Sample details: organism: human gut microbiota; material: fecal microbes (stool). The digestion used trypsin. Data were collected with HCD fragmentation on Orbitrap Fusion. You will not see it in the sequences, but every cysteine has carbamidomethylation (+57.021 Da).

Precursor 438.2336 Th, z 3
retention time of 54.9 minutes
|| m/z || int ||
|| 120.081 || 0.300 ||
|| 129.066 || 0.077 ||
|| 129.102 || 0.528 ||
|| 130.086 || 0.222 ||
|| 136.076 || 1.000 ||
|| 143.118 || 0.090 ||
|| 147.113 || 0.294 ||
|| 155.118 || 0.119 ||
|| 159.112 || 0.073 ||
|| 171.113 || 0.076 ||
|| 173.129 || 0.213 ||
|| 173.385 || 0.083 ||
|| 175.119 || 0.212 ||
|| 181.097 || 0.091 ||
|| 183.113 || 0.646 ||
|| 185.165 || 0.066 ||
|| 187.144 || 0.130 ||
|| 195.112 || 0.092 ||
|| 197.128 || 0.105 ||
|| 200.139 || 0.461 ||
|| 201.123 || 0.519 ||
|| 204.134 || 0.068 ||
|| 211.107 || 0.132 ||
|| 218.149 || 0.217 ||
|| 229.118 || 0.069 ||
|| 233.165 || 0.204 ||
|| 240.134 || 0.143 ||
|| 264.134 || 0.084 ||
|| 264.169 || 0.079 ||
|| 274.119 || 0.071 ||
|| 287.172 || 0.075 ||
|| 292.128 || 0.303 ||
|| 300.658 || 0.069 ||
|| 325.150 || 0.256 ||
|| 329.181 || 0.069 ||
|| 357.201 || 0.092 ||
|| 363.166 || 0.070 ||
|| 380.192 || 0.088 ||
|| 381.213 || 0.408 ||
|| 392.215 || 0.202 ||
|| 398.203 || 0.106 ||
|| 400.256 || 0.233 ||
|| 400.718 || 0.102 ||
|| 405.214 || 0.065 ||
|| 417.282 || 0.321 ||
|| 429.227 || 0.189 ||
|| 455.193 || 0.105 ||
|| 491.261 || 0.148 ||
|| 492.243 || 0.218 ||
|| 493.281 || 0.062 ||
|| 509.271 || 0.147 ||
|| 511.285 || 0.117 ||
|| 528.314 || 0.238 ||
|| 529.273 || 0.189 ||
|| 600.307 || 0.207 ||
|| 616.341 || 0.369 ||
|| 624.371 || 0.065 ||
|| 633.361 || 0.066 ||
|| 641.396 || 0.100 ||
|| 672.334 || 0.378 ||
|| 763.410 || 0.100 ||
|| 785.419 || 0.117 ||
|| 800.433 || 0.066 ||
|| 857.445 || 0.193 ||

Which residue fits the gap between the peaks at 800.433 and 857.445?
The gap amounts to 57.012; the matching residue is glycine (G) at residue mass 57.021.

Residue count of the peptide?
Length: 13 residues.

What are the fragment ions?
y1-H2O 129.102
y1-NH3 130.086
y1 147.113
a2 201.123
y2 204.134
b2-H2O 211.107
b2 229.118
y3-H2O 287.172
y6++ 300.658
b3-H2O 325.150
int(GSLA) 329.181
y7++ 357.201
y4 392.215
y8++ 400.718
y9++ 429.227
y5 529.273
y8 800.433
y9 857.445

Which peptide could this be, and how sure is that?
EVNLGSLAHSTGK
Confidence in the match: near certain, 99%
Other possibilities: none close

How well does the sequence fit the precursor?
The error is +0.5 ppm, given a calculated m/z of 438.2334.

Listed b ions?
b2.

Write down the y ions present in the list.
y1, y2, y4, y5, y6, y7, y8 and y9.